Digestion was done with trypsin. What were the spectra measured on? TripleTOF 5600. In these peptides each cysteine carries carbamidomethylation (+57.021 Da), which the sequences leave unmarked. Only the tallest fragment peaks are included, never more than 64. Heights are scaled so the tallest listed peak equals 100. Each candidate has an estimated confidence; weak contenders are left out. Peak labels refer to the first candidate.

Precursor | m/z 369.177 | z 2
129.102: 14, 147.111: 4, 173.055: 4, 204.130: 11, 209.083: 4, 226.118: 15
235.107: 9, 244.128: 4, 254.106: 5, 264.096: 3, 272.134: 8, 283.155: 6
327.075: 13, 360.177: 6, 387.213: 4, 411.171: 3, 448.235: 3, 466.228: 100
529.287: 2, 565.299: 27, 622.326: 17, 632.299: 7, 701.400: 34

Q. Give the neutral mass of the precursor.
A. In daltons, 736.339, from (m/z − 1.00728) × 2.

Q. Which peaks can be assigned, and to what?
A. 147.11 is y1, 204.13 is y2, 466.23 is y4, 565.30 is y5, 283.16 is y5^2, 622.33 is y6, 173.06 is b2, 129.10 is y1-18, 244.13 is a3, 360.18 is prec-18^2

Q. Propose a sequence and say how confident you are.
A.
1. DGVDFGK [99%]